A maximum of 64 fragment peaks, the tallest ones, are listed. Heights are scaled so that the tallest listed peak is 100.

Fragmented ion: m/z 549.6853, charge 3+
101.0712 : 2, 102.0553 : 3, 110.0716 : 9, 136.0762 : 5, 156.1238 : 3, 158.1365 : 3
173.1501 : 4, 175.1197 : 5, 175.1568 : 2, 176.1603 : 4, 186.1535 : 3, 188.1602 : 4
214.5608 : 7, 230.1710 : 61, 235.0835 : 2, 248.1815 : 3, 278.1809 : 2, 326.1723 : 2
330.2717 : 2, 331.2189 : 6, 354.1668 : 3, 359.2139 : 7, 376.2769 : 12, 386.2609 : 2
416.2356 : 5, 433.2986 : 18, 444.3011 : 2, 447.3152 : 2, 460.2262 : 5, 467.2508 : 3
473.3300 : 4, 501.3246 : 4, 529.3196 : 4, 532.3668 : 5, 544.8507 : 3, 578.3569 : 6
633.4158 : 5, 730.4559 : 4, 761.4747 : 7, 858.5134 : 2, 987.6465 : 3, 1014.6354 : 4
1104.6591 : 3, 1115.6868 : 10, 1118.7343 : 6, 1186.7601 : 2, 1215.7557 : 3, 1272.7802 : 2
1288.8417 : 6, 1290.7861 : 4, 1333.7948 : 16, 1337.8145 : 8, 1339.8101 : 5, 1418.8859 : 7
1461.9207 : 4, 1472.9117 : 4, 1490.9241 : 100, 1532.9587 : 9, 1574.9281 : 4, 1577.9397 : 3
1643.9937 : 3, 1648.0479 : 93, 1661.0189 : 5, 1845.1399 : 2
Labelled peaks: 102.0553 is imm E, 230.1710 is intact tag, 331.2189 is a1, 359.2139 is b1, 376.2769 is y1, 416.2356 is b2, 433.2986 is y2, 501.3246 is a3, 529.3196 is b3, 532.3668 is y3, 633.4158 is y4, 761.4747 is y6, 1014.6354 is b6, 1115.6868 is b7, 1118.7343 is y7, 1288.8417 is y9
Likeliest peptide: (tmt)-EGIK(tmt)GATVGK(tmt) (0.99)
Monoisotopic mass: 1646.0335 Da
Precursor mass error: +0.3 ppm
Explained intensity: 30%
Bond coverage: 8 of 9
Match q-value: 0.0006
Species: Homo sapiens
Observed mass: 1646.034 Da
Residues whose order the peaks leave open: G5-A6

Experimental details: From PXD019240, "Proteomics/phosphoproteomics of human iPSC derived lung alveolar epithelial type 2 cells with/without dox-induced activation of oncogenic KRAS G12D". Species: Homo sapiens. Cleavage enzyme: trypsin. Mass spectrometer: Q Exactive HF-X. Fragments with a clear isotope pattern were recalculated as singly charged ions.